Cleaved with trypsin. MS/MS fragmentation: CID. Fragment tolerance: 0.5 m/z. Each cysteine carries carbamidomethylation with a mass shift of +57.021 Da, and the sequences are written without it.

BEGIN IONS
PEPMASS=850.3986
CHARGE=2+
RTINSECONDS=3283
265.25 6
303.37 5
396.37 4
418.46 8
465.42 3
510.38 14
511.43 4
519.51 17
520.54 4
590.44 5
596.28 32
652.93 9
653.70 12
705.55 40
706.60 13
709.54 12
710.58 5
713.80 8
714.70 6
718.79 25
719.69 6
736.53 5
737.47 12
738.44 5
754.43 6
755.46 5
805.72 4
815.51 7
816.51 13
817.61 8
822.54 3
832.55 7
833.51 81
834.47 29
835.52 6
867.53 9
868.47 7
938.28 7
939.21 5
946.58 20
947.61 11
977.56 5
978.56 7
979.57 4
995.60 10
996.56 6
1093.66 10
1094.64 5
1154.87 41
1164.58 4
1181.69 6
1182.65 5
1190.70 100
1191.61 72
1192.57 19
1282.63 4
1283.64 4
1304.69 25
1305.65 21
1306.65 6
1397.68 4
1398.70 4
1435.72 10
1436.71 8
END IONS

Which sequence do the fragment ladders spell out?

Since the precursor at m/z 850.3986 has charge 2+, its neutral mass is 1698.783 Da.

Here is the y series, read from the C-terminus and starting from water plus a proton (19.018):
y 303.37: +284.35 = a gap that fits F + H, or H + M(+15.99), or K/Q + R (order open)
y 418.46: +115.09 = D
y 519.51: +101.05 = T
y 705.55: +186.04 = W
y 833.51: +127.96 = K/Q
y 946.58: +113.07 = L/I
y 1093.66: +147.08 = F
y 1190.70: +97.04 = P
y 1304.69: +113.99 = N
y 1435.72: +131.03 = M
Difference between MH+ and the last y ion: 264.07 = a gap that fits T + Y (order open)

b ions: N-terminus first, starting mass one proton (1.007):
b2 265.25: +264.24 = a gap that fits T + Y (order open)
b3 396.37: +131.12 = M
b4 510.38: +114.01 = N
b6 754.43: +244.05 = a gap that fits D + E, or F + P, or L/I + M, or M(+15.99) + P (order open)
b7 867.53: +113.10 = L/I
b8 995.60: +128.07 = K/Q
b9 1181.69: +186.09 = W
b10 1282.63: +100.94 = T
b11 1397.68: +115.05 = D
Step from the last b ion to MH+ less water: 284.10 = a gap that fits F + H, or H + M(+15.99), or K/Q + R (order open)

These singly charged ions give only part of the sequence: <gap 264.24>MNPFL(K/Q)WTD<gap 284.35>. Any L could be I.

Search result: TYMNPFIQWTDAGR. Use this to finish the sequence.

- TY: calculated 264.111, observed 264.24
- AGR: calculated 284.160, observed 284.35
Its calculated mass is 1698.782 Da, and the precursor gives 1698.783.

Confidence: almost certain
Matched peaks:
ion	m/z
y10	1190.70
y7	833.51
y10 iso1	1191.61
y6	705.55
y10++	596.28
y7 iso1	834.47
y12++	718.79
y11	1304.69
y11 iso1	1305.65
y8	946.58
y5	519.51
b4	510.38
y6 iso1	706.60
y7-NH3	816.51
y12-H2O++	709.54
b6-NH3	737.47
y8 iso1	947.61
y9	1093.66
b8	995.60
y12	1435.72
b7	867.53
y11++	652.93
y12 iso1	1436.71
y7-NH3 iso1	817.61
y4	418.46
y7-H2O	815.51
b8-NH3	978.56
b2	265.25
b9	1181.69
b8 iso1	996.56
b6	754.43
y9 iso1	1094.64
b5-NH3	590.44
b9 iso1	1182.65
y3	303.37
b6-NH3 iso1	738.44
b8-H2O	977.56
b6-H2O	736.53
b10	1282.63
b3	396.37
b4 iso1	511.43
b9-NH3	1164.58
y5 iso1	520.54
b8-NH3 iso1	979.57
b11 iso1	1398.70
b11	1397.68